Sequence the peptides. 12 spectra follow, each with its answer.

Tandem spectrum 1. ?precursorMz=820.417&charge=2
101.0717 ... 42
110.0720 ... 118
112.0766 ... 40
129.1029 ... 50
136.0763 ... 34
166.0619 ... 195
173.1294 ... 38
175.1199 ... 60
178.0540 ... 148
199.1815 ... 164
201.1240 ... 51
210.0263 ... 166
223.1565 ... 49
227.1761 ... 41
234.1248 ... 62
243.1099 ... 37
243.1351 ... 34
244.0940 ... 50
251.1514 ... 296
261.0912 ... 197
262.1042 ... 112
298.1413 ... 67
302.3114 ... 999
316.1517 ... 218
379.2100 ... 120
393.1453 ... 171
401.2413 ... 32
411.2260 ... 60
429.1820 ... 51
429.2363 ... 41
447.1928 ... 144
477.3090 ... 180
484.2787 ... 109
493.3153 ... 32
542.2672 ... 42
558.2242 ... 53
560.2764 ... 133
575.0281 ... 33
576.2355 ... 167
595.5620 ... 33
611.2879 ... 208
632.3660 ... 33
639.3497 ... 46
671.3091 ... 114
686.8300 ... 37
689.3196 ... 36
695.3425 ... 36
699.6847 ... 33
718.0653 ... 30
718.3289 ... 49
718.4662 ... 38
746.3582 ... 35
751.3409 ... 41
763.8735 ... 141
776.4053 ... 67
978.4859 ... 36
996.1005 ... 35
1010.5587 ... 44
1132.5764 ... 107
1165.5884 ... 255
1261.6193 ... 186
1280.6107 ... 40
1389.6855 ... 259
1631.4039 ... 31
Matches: {"IHQENELHSYLTR": "near certain"}
Elemental formula: C71H110N22O23
What each peak is: immonium Q at 101.07; immonium H at 110.07; immonium Y at 136.08; y1 at 175.12; a2 at 223.16; b2 at 251.15; b3 at 379.21; y5 at 639.35; y11-17^2 at 686.83; y11^2 at 695.34; b6 at 751.34; y12^2 at 763.87; y6 at 776.41; y9 at 1132.58; y10 at 1261.62; y11 at 1389.69

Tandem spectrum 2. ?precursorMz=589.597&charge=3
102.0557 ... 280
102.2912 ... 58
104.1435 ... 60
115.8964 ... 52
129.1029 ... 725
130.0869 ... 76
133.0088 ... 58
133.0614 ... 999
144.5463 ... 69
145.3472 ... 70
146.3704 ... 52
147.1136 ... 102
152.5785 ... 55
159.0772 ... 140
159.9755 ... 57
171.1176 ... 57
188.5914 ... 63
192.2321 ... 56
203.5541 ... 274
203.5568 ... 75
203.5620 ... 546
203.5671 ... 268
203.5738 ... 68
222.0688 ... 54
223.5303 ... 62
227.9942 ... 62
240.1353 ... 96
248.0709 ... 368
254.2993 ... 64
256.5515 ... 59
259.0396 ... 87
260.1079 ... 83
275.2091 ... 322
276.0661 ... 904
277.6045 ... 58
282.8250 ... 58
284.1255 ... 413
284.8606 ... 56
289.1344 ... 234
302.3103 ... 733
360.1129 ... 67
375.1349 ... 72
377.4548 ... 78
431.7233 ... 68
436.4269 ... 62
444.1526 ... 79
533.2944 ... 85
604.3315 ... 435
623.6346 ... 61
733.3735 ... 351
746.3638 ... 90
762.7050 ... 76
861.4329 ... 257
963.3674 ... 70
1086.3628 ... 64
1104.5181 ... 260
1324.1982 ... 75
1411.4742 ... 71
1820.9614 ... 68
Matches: {"DC[Carbamidomethyl]VC[Carbamidomethyl]KGGEGAEAEEKK": "near certain"}
Elemental formula: C69H115N21O29S2
What each peak is: immonium E at 102.06; y1-18 at 129.10; y1-17 at 130.09; y1 at 147.11; a2 at 248.07; y2 at 275.21; b2 at 276.07; b3 at 375.13; y4 at 533.29; y5 at 604.33; y6 at 733.37; y14^2 at 746.36; y8 at 861.43; b9 at 963.37; y11 at 1104.52

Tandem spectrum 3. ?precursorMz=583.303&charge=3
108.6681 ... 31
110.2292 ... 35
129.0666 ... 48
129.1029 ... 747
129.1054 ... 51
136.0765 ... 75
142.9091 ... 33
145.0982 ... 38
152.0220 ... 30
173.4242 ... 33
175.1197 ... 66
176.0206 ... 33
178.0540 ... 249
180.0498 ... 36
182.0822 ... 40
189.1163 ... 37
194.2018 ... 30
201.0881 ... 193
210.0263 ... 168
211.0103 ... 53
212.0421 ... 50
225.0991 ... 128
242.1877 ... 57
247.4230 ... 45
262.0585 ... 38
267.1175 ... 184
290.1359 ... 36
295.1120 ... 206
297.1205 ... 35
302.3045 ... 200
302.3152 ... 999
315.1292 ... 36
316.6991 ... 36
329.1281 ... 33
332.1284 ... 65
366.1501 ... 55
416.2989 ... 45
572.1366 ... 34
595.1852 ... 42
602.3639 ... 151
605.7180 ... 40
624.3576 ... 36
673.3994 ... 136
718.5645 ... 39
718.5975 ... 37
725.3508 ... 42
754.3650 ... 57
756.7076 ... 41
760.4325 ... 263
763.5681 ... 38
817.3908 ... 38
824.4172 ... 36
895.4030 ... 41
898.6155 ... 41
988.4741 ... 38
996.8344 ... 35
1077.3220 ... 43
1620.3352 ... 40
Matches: {"LKGSGGSGGDTASAADKLR": "very likely"}
Elemental formula: C70H122N24O28
What each peak is: y1 at 175.12; b2 at 242.19; y3 at 416.30; y5 at 602.36; y6 at 673.40; y16^2 at 725.35; y7 at 760.43; b12 at 988.47

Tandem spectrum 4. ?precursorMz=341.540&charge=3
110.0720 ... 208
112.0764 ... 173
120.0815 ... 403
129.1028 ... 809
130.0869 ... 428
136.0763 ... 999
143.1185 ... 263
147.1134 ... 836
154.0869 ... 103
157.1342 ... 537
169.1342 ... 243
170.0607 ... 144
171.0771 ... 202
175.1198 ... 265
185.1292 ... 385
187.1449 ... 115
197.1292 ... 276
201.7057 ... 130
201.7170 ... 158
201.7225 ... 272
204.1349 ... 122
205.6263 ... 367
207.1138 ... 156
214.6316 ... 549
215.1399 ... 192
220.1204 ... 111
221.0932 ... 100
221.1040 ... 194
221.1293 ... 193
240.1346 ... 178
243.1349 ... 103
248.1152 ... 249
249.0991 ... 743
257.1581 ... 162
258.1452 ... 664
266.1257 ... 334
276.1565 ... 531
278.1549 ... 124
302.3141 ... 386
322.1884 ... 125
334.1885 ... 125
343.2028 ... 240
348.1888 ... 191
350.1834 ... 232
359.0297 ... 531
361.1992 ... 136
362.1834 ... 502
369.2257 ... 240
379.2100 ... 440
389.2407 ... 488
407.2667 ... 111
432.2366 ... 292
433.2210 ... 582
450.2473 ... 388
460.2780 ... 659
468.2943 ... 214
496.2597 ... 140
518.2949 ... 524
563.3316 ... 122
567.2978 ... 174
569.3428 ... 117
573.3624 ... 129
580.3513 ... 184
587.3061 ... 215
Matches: {"QHIALALEK": "near certain"}
Elemental formula: C46H79N13O13
What each peak is: immonium H at 110.07; y1-18 at 129.10; y1-17 at 130.09; y1 at 147.11; b2-18 at 248.12; b2-17 at 249.10; y2-18 at 258.15; b2 at 266.13; y2 at 276.16; internal HIA at 322.19; b3-18 at 361.20; b3-17 at 362.18; b3 at 379.21; y3 at 389.24; b4-18 at 432.24; b4-17 at 433.22; b4 at 450.25; y4 at 460.28; b5 at 563.33; y5 at 573.36

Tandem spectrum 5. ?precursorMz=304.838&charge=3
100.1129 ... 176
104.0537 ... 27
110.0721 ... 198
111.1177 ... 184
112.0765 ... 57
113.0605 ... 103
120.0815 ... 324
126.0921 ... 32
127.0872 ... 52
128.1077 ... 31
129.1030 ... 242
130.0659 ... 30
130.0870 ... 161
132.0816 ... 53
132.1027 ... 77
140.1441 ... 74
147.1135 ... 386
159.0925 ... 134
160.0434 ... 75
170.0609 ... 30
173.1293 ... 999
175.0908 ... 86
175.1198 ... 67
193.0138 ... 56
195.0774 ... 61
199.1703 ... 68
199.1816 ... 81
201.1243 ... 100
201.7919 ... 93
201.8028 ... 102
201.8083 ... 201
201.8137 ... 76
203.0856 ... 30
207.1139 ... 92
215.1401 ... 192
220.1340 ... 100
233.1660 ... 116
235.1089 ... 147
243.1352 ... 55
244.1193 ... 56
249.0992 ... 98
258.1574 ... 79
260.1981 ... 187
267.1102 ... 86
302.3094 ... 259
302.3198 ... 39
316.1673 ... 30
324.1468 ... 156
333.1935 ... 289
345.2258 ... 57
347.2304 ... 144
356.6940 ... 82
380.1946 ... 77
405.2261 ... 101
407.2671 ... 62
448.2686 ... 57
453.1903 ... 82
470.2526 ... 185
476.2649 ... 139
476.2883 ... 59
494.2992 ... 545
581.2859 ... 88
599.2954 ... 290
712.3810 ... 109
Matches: {"SLLEHWK": "near certain"}
Elemental formula: C43H65N11O11
What each peak is: immonium H at 110.07; y1-18 at 129.10; y1-17 at 130.09; y1 at 147.11; immonium W at 159.09; a2 at 173.13; b2 at 201.12; y2-17 at 316.17; y2 at 333.19; y5^2 at 356.69; internal LEH at 380.19; internal EHW at 453.19; y3 at 470.25; y4-18 at 581.29; y4 at 599.30; y5 at 712.38

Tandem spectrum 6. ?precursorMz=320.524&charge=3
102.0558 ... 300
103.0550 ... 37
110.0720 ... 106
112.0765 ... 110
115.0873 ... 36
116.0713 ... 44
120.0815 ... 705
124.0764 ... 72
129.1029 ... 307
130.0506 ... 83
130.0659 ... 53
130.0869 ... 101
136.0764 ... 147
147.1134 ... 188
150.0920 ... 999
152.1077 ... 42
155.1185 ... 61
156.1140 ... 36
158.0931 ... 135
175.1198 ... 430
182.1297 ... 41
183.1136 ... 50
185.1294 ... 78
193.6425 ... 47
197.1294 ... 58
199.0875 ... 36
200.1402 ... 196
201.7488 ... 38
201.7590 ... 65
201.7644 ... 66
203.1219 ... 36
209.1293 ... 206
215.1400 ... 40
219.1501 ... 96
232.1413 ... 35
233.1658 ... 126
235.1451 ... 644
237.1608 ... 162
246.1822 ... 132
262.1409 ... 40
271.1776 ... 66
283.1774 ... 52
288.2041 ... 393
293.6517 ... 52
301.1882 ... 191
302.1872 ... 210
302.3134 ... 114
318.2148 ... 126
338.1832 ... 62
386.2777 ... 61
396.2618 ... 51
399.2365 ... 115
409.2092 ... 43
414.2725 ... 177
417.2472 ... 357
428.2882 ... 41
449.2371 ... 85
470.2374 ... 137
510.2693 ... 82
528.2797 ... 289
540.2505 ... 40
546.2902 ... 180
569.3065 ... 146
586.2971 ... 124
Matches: {"KATIEELR": "near certain"}
Elemental formula: C41H74N12O14
What each peak is: immonium E at 102.06; y1-17 at 158.09; y1 at 175.12; b2-18 at 182.13; b2-17 at 183.11; b2 at 200.14; y3^2 at 209.13; y2-17 at 271.18; b3-18 at 283.18; y2 at 288.20; b3 at 301.19; a4 at 386.28; b4-18 at 396.26; y3-18 at 399.24; b4 at 414.27; y3 at 417.25; y4-18 at 528.28; y4 at 546.29

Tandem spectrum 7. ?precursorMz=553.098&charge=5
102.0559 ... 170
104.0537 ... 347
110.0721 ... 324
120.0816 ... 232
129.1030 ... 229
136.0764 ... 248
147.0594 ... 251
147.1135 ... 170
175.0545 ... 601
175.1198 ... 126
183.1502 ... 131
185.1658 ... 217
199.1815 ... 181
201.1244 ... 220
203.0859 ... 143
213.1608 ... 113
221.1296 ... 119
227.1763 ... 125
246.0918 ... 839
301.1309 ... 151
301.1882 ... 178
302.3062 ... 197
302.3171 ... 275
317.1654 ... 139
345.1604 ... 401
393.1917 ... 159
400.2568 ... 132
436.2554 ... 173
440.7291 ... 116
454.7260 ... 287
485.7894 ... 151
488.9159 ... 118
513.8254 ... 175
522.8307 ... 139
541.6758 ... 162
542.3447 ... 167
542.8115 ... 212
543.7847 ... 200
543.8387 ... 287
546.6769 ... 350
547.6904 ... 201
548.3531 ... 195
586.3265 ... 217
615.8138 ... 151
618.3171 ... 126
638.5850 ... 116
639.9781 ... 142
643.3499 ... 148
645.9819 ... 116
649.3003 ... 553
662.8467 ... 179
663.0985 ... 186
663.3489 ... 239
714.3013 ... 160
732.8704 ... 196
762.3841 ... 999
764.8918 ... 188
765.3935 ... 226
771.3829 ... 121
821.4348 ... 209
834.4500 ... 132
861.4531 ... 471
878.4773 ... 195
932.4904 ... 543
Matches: {"IPPYHYIHVLDQNSNVSRVEVGPK": "very likely"}
Elemental formula: C125H193N35O36
What each peak is: immonium E at 102.06; immonium H at 110.07; y1-18 at 129.10; immonium Y at 136.08; y1 at 147.11; a2 at 183.15; y3 at 301.19; y4 at 400.26; y8^2 at 436.26; y9^2 at 485.79; y10^2 at 542.81; y11^2 at 586.33; y12^2 at 643.35; y14^2 at 764.89; y14^2+i at 765.39; b6 at 771.38; y15^2 at 821.43

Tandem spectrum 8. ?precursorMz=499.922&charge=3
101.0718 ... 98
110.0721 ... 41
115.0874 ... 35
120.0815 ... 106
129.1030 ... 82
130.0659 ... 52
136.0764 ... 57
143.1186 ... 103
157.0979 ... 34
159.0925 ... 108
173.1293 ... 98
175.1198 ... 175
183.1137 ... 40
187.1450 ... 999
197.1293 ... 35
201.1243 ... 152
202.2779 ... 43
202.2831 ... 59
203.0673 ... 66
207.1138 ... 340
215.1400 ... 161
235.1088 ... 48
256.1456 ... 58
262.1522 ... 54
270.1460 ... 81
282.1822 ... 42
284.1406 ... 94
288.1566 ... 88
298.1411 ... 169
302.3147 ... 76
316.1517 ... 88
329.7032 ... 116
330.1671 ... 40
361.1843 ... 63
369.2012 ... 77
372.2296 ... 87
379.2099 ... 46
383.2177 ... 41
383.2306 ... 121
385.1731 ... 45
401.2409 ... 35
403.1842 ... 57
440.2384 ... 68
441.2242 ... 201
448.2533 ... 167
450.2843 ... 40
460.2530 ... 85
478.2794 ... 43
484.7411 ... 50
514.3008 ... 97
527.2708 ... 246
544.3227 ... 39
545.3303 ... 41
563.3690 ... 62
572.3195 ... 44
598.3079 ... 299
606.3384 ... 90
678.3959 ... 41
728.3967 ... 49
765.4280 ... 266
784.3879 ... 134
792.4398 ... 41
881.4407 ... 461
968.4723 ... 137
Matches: {"TLDSLSPWASAGHR": "near certain"}
Elemental formula: C65H100N20O21
What each peak is: immonium H at 110.07; immonium W at 159.09; internal SL-28 at 173.13; y1 at 175.12; internal SL-18 at 183.11; a2 at 187.15; b2-18 at 197.13; internal SL at 201.12; internal DS at 203.07; b2 at 215.14; internal PW-28 at 256.15; internal SLS-18 at 270.15; internal PW at 284.14; internal SLS at 288.16; internal LDS-18 at 298.14; internal LDS at 316.15; b3 at 330.17; y3 at 369.20; internal DSLS at 403.18; y4 at 440.24; y8^2 at 441.22; y9^2 at 484.74; y5 at 527.27; y6 at 598.31; y7 at 784.39; y8 at 881.44; y9 at 968.47

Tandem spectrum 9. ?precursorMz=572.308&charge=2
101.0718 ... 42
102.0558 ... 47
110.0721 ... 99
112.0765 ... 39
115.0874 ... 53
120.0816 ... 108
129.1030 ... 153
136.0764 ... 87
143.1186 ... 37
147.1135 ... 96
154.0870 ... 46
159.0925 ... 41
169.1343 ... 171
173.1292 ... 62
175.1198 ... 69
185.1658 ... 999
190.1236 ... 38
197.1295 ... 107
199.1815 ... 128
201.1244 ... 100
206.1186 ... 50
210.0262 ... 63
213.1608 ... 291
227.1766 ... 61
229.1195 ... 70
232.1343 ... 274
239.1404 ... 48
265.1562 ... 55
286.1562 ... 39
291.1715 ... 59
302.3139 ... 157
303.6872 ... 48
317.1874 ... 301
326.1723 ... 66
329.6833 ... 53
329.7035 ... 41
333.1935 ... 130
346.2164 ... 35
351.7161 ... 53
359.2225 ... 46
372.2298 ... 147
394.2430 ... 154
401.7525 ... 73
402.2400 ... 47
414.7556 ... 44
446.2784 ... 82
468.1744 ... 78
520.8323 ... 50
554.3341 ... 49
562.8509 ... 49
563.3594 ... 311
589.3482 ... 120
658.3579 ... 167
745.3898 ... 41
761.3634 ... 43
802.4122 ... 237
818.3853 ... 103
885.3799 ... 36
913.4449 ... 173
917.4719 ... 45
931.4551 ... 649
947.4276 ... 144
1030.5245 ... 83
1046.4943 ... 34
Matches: {"LVEGSPDLWK": "near certain"}
Elemental formula: C53H82N12O16
What each peak is: immonium E at 102.06; y1-18 at 129.10; y1 at 147.11; immonium W at 159.09; a2 at 185.17; internal VE-28 at 201.12; b2 at 213.16; internal VE at 229.12; internal PDL at 326.17; y5^2 at 329.68; y2 at 333.19; y3 at 446.28; y5 at 658.36; y6 at 745.39; y7 at 802.41; y8-18 at 913.44; y8 at 931.46; y9 at 1030.52

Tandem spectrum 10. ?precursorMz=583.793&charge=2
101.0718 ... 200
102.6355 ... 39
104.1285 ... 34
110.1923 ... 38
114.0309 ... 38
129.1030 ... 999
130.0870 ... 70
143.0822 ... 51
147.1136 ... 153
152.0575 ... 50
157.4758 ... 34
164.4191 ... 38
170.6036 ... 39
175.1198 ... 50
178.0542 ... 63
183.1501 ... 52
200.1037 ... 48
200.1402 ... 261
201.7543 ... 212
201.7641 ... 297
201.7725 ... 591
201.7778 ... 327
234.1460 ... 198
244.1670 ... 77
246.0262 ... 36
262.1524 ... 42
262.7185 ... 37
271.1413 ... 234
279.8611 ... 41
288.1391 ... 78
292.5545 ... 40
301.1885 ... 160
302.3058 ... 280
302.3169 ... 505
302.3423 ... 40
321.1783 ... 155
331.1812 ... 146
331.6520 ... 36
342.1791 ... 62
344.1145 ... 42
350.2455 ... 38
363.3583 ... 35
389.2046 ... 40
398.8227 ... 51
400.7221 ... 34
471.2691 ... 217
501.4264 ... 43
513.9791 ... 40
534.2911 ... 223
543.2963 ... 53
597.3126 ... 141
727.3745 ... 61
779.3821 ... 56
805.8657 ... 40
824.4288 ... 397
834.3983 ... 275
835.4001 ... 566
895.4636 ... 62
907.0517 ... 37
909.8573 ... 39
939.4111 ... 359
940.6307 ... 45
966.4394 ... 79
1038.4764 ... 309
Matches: {"KVC[Carbamidomethyl]EESLSSK": "very likely"}
Elemental formula: C47H83N13O19S
What each peak is: y1-18 at 129.10; y1-17 at 130.09; y1 at 147.11; y2 at 234.15; y3 at 321.18; y7 at 779.38; y8 at 939.41; y9 at 1038.48

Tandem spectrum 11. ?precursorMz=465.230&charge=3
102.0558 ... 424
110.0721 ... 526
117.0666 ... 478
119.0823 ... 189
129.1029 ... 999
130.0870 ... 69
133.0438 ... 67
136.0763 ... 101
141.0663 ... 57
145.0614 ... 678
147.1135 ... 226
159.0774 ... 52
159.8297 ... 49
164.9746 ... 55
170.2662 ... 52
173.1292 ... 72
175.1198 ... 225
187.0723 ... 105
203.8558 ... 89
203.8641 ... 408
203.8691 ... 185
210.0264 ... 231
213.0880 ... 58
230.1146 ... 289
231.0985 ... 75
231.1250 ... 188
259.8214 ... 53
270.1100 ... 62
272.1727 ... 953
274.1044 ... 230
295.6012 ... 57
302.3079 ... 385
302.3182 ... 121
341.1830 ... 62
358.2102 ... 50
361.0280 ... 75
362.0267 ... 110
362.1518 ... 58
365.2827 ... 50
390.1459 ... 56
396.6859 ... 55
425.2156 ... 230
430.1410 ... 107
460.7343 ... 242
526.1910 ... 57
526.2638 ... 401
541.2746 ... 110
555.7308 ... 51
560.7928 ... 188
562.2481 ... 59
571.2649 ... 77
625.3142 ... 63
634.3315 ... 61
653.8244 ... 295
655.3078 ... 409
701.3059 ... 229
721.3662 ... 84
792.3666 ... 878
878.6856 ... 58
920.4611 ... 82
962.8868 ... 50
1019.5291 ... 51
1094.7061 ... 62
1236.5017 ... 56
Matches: {"SGETVKHETSYR": "near certain"}
Elemental formula: C58H92N18O22
What each peak is: immonium E at 102.06; immonium H at 110.07; a2 at 117.07; immonium Y at 136.08; b2 at 145.06; internal GE-28 at 159.08; y1 at 175.12; internal GE at 187.07; internal ET-18 at 213.09; internal ET at 231.10; b3 at 274.10; y6^2 at 396.69; y3 at 425.22; y7^2 at 460.73; y4 at 526.26; y9^2 at 560.79; y10^2 at 625.31; y11^2 at 653.82; y5 at 655.31; b7-18 at 721.37; y6 at 792.37; y7 at 920.46; y8 at 1019.53

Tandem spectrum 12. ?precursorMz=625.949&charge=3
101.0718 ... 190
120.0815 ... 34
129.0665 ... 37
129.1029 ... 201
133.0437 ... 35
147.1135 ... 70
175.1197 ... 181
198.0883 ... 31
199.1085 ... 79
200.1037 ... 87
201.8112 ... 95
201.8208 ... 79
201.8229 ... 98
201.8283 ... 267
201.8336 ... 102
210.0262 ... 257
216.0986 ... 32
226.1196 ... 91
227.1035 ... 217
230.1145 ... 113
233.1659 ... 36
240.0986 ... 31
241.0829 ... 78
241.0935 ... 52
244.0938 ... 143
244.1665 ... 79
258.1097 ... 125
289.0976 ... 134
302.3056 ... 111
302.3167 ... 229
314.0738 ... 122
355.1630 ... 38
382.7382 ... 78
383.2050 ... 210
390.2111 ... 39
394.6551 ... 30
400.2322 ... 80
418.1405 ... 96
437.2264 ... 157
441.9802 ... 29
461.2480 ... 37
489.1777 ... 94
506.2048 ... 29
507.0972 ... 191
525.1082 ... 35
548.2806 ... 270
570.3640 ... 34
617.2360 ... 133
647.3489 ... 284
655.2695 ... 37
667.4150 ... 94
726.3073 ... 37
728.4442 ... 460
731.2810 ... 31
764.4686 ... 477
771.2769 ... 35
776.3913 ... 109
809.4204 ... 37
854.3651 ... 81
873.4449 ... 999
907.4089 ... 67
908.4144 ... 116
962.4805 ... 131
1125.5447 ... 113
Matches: {"C[Carbamidomethyl]QEAQNGSQPEVSASQR": "near certain"}
Elemental formula: C72H118N26O31S
What each peak is: immonium Q at 101.07; a1 at 133.04; y1 at 175.12; b2 at 289.10; internal QPE at 355.16; y3 at 390.21; b3 at 418.14; y8^2 at 437.23; y4 at 461.25; b4 at 489.18; y5 at 548.28; b5 at 617.24; y6 at 647.35; b6 at 731.28; b7-17 at 771.28; y7 at 776.39; y8 at 873.44

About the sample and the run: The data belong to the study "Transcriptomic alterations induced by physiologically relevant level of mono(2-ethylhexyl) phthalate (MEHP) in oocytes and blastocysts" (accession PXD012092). Sample: Bos taurus. Sample details: material: in vitro matured oocytes (pool of 200). The proteins had been digested by trypsin. Data acquired on Q Exactive.